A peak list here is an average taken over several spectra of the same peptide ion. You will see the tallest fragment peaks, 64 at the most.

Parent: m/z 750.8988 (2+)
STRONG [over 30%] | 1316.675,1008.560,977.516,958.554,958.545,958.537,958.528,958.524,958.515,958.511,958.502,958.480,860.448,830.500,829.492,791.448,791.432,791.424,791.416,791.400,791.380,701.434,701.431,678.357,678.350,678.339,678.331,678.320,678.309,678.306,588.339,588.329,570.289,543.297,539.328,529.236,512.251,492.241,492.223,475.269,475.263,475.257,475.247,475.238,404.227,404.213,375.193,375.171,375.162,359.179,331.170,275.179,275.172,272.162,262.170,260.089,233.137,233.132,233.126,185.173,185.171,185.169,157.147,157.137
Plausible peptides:
  AISDGVEQLIAEGAK (99%)
Modified residues: none; Chemical formula: C64H109N17O24; Theoretical neutral mass: 1499.7831 Da; Explained intensity: 20%
Explained peaks: y3 275.172, y4 404.213, y5 475.247, y6 588.339, y7 701.431, y8 829.492, y9 958.524, y13 1316.675, b3 272.162, b6 543.297, b10-H2O 1008.560, a2 157.137, y8 13C 830.500

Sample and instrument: The origin of the sample is Zea mays. MS/MS fragmentation: CID.